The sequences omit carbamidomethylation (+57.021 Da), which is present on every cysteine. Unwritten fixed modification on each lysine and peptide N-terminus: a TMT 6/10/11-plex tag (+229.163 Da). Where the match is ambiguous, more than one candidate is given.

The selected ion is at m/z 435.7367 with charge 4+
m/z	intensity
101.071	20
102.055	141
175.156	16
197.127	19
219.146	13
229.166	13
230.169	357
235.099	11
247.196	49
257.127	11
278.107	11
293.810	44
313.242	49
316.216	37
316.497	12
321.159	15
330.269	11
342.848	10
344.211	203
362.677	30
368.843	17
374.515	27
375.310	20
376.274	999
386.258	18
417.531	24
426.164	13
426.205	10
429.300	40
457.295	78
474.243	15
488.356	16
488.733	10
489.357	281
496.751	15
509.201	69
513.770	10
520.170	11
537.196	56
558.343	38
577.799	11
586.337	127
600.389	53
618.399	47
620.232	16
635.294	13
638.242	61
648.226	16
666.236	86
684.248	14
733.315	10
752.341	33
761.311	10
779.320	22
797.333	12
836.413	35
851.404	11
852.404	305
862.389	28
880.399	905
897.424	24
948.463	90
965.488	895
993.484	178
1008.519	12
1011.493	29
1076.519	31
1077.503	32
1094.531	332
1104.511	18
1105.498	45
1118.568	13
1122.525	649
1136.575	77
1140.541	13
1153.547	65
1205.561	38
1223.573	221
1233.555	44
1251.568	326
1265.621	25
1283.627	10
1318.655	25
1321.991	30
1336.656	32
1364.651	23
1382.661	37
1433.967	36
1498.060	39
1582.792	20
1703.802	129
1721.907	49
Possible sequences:
#1 NLLQEQEELK, carrying a calcium ion in place of two protons (+37.947 Da) at an undetermined site | 90%
Assignments:
immonium Q 101.07
immonium E 102.06
cleaved tag 230.17
a1 316.22
b1 344.21
y1 376.27
a2 429.30
b2 457.30
y2 489.36
internal LQE[+37.9469]Q 537.20
y3-H2O 600.39
y3 618.40
a6 965.49
b6 993.48
a7 1094.53
b7-H2O 1104.51
b7-NH3 1105.50
b7 1122.53
a8 1223.57
b8-H2O 1233.56
b8 1251.57
y8-H2O 1265.62
y8 1283.63
a9 1336.66
b9 1364.65

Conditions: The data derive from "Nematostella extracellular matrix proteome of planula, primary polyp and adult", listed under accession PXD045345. The biological source of the sample is Nematostella vectensis. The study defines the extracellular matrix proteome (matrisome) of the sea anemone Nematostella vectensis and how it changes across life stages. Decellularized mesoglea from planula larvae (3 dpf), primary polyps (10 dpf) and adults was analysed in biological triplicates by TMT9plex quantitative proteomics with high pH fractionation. Sample conditions: material: decellularized mesoglea (extracellular matrix). Proteolysis was carried out with trypsin. Analysis was carried out on Q Exactive.